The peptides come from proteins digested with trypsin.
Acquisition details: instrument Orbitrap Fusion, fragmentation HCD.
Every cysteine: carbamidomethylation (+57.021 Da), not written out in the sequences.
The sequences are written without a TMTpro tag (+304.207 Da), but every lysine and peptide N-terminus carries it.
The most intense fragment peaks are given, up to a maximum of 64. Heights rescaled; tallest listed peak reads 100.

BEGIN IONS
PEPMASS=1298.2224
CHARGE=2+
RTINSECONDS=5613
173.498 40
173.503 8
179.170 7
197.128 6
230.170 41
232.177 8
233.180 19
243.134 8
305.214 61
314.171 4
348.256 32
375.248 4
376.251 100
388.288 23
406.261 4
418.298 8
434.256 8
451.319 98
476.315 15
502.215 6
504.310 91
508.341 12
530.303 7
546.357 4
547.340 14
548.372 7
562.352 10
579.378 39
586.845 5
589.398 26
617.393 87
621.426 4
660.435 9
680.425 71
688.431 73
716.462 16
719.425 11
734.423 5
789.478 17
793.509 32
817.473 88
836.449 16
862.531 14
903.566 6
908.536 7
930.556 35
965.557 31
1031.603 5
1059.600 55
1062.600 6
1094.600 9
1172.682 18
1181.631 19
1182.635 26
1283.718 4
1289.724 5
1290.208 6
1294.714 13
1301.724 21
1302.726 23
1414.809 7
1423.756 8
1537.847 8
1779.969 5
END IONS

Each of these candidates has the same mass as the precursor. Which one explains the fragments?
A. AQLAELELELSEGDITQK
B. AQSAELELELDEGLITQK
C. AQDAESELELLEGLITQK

Pick A, AQLAELELELSEGDITQK. Matches among the b and y ions: 20 for A, 6 for B and 6 for C.

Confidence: 0.99
What each peak is: 376.251 b1, 451.319 y1, 504.310 b2, 817.473 b5, 617.393 b3, 688.431 b4, 680.425 y3, 305.214 whole tag, 1059.600 b7, 579.378 y2, 930.556 b6, 348.256 a1, 793.509 y4, 965.557 y6, 589.398 a3, 1182.635 y8 iso1, 1302.726 b9 iso1, 1301.724 b9, 1181.631 y8, 1172.682 b8, 789.478 a5, 476.315 a2, 1294.714 y9, 562.352 y2-NH3, 660.435 a4, 1094.600 y7, 243.134 EL internal, 1423.756 y10, 908.536 y5, 1414.809 b10, 1031.603 a7, 314.171 LAE internal, 1283.718 b9-H2O